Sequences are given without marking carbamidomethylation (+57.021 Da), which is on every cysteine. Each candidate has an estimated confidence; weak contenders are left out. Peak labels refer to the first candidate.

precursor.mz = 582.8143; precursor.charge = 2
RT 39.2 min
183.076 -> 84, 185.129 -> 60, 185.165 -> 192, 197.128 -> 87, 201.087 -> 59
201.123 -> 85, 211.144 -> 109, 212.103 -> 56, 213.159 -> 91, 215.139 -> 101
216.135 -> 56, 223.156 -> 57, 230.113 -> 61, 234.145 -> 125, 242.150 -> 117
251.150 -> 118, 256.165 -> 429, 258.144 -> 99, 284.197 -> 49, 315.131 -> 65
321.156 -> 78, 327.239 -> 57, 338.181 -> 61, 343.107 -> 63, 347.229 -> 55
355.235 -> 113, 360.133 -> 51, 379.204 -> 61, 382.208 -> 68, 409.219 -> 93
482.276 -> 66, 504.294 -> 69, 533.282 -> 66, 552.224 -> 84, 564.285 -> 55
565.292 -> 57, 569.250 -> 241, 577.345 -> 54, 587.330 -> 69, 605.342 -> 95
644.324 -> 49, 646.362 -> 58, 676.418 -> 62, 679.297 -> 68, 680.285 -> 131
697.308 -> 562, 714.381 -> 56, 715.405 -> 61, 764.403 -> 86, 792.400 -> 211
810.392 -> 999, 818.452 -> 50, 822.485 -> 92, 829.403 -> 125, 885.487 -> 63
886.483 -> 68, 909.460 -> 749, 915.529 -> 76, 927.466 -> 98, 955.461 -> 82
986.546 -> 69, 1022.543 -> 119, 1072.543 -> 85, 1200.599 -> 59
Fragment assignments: 338.181 (y2 +YR) | 409.219 (y3 +A) | 569.250 (y4 +C) | 697.308 (y5 +Q) | 810.392 (y6 +I) | 909.460 (y7 +V) | 1022.543 (y8 +I) | 256.165 (b3 +AAI) | 355.235 (b4 +V) | 321.156 (y2-NH3) | 552.224 (y4-NH3) | 680.285 (y5-NH3) | 327.239 (a4) | 185.129 (int AI) | 185.165 (int IV-CO) | 213.159 (int IV) | 242.150 (int IQ) | 284.197 (int AIV) | 360.133 (int QCA)
Proposed peptide: AAIVIQCAYR (0.99)
Formula: C51H85N15O14S
Calculated mass: 1163.6121 Da
Precursor error: +1.7 ppm
Intensity explained: 55%
Stretches of unproven order: Y9-R10

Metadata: Organism(s): Leishmania mexicana MHOM/GT/2001/U1103. The sample: strain: MHOM/GT/2001/U1103 Cas9 T7; material: flagellar skeletons (axonemes) of promastigotes; genotype: parental (Cas9 T7); extract: detergent- and salt-insoluble flagellar skeleton fraction. The proteins were cleaved with trypsin. The peptide ions were fragmented by HCD; the mass spectrometer was Q Exactive.